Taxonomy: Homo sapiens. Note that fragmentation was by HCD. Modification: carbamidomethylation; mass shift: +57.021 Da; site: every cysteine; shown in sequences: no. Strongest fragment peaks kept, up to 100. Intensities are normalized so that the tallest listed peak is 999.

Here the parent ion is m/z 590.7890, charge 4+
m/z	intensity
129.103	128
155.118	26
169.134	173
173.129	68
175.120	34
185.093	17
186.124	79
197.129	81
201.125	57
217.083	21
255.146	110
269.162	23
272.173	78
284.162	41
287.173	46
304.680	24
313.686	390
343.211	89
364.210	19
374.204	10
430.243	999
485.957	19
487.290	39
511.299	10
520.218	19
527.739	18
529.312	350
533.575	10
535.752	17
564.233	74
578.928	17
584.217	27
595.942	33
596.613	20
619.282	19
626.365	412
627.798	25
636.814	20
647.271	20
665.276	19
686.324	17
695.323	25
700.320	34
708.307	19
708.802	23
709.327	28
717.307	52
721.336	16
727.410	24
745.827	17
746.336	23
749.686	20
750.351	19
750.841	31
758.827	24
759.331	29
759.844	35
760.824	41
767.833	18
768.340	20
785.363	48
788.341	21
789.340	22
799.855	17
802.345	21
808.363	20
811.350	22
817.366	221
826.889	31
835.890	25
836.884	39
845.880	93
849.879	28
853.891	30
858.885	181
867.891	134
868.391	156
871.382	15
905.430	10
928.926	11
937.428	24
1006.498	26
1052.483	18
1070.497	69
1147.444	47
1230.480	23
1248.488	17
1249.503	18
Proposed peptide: LSTGKPM[+15.9949]DSHPSYTDTPVSAPR [firm, 99%]
PTMs: oxidation on M7
Chemical formula: C100H158N28O36S
Matched intensity: 79%
Backbone bonds with an ion: 14 of 21
Source protein: Retinoic acid receptor RXR-gamma (RXRG, P48443)
Marked peaks:
| m/z | ion |
|---|---|
| 169.13 | internal PV-CO |
| 173.13 | a(2) |
| 175.12 | y(1) |
| 185.09 | internal PS |
| 186.12 | internal GK |
| 197.13 | internal PV |
| 201.13 | b(2) |
| 217.08 | internal TD |
| 255.15 | y(2)-NH3 |
| 269.16 | internal TGK-H2O |
| 272.17 | y(2) |
| 284.16 | b(3)-H2O |
| 287.17 | internal TGK |
| 304.68 | y(6)-H2O 2+ |
| 313.69 | y(6) 2+ |
| 343.21 | y(3) |
| 364.21 | y(7) 2+ |
| 374.20 | internal STGK |
| 430.24 | y(4) |
| 487.29 | b(5) |
| 511.30 | y(5)-H2O |
| 529.31 | y(5) |
| 535.75 | b(10) 2+ |
| 564.23 | internal PSYTD |
| 578.93 | b(16) 3+ |
| 584.22 | internal PM[+15.9949]DSH |
| 619.28 | b(12)-NH3 2+ |
| 626.37 | y(6) |
| 627.80 | b(12) 2+ |
| 636.81 | y(12)-H2O 2+ |
| 665.28 | internal PSYTDT |
| 700.32 | b(13)-H2O 2+ |
| 709.33 | b(13) 2+ |
| 727.41 | y(7) |
| 749.69 | y(21) 3+ |
| 750.84 | b(14)-H2O 2+ |
| 759.84 | b(14) 2+ |
| 808.36 | b(15)-H2O 2+ |
| 817.37 | b(15) 2+ |
| 858.89 | b(16)-H2O 2+ |
| 867.89 | b(16) 2+ |
| 868.39 | b(16) 2+ iso1 |
| 905.43 | y(17)-CH4SO 2+ |
| 937.43 | y(17) 2+ |
| 1006.50 | b(10)-CH4SO |
| 1052.48 | b(10)-H2O |
| 1070.50 | b(10) |